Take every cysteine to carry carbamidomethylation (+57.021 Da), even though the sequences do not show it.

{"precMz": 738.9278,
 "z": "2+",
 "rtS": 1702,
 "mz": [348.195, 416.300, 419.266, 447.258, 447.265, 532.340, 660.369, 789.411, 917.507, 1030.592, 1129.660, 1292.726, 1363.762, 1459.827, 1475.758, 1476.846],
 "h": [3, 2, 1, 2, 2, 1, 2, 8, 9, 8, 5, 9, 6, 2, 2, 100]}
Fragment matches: 416.30 [y3], 660.37 [y5], 789.41 [y6], 917.51 [y7], 1030.59 [y8], 1129.66 [y9], 1292.73 [y10], 1363.76 [y11], 348.20 [b3], 447.26 [b4], 419.27 [a4], 1476.85 [p]
Best match: IAYVLKEEDLKR
Probability correct: 0.99
Elemental formula: C67H113N17O20
Calculated monoisotopic mass: 1475.8348 Da
Precursor error: +4.2 ppm
Share of listed intensity explained: 96%
Stretches of unproven order: E8-D9, L10-R12

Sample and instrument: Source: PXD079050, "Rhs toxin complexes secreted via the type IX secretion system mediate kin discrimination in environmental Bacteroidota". Sample from Chryseobacterium nematophagum. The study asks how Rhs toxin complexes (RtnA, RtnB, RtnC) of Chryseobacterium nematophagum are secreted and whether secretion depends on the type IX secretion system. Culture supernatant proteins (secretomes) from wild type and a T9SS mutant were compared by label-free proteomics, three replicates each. The sample: material: culture supernatant (secreted proteins); time: overnight culture; extract: TCA precipitation. Digestion: trypsin. Spectra were acquired on timsTOF HT.